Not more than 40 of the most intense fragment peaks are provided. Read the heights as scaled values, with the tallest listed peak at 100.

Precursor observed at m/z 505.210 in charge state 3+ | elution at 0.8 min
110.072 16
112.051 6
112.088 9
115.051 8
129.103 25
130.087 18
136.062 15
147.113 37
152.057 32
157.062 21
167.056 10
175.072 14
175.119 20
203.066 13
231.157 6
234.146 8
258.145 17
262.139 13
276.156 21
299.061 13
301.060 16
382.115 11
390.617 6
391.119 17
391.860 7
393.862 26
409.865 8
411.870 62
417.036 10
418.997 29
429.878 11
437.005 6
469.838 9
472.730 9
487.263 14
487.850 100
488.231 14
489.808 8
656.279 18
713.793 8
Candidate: SDGGSHHSEAEGSEK
Probability correct: 0.90
Mods: none
Share of listed intensity explained: 26%
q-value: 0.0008
Protein match: RNA polymerase-associated protein LEO1 (LEO1, Q8WVC0)
Protein positions: 123-137
Taxon: Homo sapiens
Observed mass: 1512.608 Da
Residues the ladder does not order: G3-S13
Peak labels:
* 147.113 = y1
* 129.103 = y1-H2O
* 276.156 = y2
* 656.279 = y13(2+)
* 130.087 = y1-NH3
* 258.145 = y2-H2O
* 110.072 = immonium H
* 175.072 = a2
* 203.066 = b2
* 713.793 = y14(2+)

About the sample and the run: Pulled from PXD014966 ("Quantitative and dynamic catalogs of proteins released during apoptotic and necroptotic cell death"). The sample was sourced from Homo sapiens. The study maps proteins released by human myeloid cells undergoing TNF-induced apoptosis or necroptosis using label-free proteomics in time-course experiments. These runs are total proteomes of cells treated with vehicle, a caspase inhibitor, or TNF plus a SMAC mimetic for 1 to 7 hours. Experimental condition: treatment: vehicle (DMSO); time: 7 h; method: label-free. Digestion enzyme: trypsin. The fragments were produced by HCD.